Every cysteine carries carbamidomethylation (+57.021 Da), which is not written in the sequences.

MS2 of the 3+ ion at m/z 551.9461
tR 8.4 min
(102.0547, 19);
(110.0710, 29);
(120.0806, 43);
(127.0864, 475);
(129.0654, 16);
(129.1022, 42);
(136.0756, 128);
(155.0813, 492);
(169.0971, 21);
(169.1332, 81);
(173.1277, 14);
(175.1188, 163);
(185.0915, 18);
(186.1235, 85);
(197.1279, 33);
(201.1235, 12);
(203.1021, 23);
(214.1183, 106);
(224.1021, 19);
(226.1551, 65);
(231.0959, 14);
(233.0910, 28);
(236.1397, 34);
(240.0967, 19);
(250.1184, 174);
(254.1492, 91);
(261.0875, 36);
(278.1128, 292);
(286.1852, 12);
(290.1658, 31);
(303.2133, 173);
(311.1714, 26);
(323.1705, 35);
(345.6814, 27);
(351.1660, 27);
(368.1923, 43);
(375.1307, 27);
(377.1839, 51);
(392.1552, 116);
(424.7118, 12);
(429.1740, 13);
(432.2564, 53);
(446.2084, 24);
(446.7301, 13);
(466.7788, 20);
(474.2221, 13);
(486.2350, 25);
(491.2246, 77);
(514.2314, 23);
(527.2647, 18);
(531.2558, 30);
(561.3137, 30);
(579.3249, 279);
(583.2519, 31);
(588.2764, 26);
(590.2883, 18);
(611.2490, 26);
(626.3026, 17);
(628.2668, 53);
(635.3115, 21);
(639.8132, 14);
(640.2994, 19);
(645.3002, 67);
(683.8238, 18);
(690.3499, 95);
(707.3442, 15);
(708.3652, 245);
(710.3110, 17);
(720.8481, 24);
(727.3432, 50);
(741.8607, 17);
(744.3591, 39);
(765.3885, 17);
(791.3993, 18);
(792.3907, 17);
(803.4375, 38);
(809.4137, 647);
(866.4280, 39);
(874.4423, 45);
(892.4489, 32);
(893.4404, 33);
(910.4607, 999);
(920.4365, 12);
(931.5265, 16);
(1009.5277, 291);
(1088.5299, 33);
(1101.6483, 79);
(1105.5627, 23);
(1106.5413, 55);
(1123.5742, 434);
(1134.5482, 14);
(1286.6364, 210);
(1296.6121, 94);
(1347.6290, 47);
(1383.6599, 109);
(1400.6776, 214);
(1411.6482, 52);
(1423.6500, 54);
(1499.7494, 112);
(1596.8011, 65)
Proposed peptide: GPVNYNVTTEFEKR (0.99)
PTMs: none; Chemical formula: C73H112N20O24; Monoisotopic mass: 1652.8158 Da; Mass error: +0.4 ppm; Explained intensity: 86%; Backbone bonds with an ion: 13 of 13; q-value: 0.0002; Neutral mass: 1652.816 Da; Stretches of unproven order: none
Ions assigned: imm E (102.0547), imm F (120.0806), a2 (127.0864), imm Y (136.0756), b2 (155.0813), internal PV-CO (169.1332), internal VT-CO (173.1277), y1 (175.1188), internal TT-H2O (185.0915), internal VN-CO (186.1235), internal PV (197.1279), internal VT (201.1235), internal TT (203.1021), internal VN (214.1183), a3 (226.1551), internal TE (231.0959), b3-H2O (236.1397), internal NY-CO (250.1184), b3 (254.1492), internal NY (278.1128), y2-NH3 (286.1852), y4 2+ (290.1658), y2 (303.2133), internal PVN (311.1714), y5-H2O 2+ (345.6814), b4-NH3 (351.1660), b4 (368.1923), internal VNY (377.1839), internal NYN (392.1552), y3 (432.2564), y7-H2O 2+ (446.7301), internal VNYN (491.2246), b5-NH3 (514.2314), b5 (531.2558), y4-H2O (561.3137), y4 (579.3249), internal PVNYN (588.2764), b6-NH3 (628.2668), y10-NH3 2+ (635.3115), b6 (645.3002), y5-H2O (690.3499), y5 (708.3652), b7-NH3 (727.3432), y12-NH3 2+ (741.8607), b7 (744.3591), y6-H2O (791.3993), y6-NH3 (792.3907), y6 (809.4137), y7-H2O (892.4489), y7-NH3 (893.4404), y7 (910.4607), y8 (1009.5277), y9-H2O (1105.5627), y9-NH3 (1106.5413), y9 (1123.5742), y10 (1286.6364), y11-NH3 (1383.6599), y11 (1400.6776), y12 (1499.7494), y13 (1596.8011)

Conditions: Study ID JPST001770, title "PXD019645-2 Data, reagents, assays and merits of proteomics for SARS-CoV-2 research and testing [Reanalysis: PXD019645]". The peptides come from proteins digested with trypsin. Measurements were performed with Orbitrap Fusion Lumos as the instrument.